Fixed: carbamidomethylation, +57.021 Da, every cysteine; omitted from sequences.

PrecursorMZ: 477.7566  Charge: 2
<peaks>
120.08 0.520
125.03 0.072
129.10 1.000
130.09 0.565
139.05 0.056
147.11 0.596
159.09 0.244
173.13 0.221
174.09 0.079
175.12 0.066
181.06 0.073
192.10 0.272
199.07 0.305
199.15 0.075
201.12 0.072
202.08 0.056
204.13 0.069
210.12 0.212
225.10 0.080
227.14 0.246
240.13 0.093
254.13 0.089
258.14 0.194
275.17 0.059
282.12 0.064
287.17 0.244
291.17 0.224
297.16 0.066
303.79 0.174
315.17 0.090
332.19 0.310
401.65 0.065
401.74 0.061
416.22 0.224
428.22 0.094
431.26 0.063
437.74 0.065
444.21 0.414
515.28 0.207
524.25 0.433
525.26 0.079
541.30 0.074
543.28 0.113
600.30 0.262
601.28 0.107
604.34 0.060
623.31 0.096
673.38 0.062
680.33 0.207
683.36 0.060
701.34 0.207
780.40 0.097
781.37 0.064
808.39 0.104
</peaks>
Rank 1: KQ[+0.9840]LDHGQK
Match confidence: 95%
Mods: deamidation on Q2
Chemical formula: C40H67N13O14
Monoisotopic mass: 953.4930 Da
Precursor mass error: +5.9 ppm
Share of listed intensity explained: 35%
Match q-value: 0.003
Taxon: Escherichia coli
Measured neutral mass: 953.499 Da
Order not fixed by the main ion series: K1-Q2, L3-H5
Ions assigned: 129.10 y1-H2O | 130.09 y1-NH3 | 147.11 y1 | 240.13 b2-H2O | 258.14 b2 | 275.17 y2 | 315.17 y3-NH3 | 332.19 y3 | 623.31 b5 | 680.33 b6 | 780.40 a7 | 808.39 b7

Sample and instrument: The sample comes from Escherichia coli. Conditions of this sample: strain: JW0336 (Keio collection, lacI deletion); material: affinity-purified Pdu microcompartments; treatment: L-arabinose induction; dose: 0.4% L-arabinose; time: 1 h induction; medium: M9 minimal medium with 0.2% glucose; extract: SDS-PAGE gel band tryptic digest; method: nanoLC C18, solariX XR FT-ICR, HCD MS/MS. The peptides result from digestion with trypsin. MS/MS fragmentation: HCD.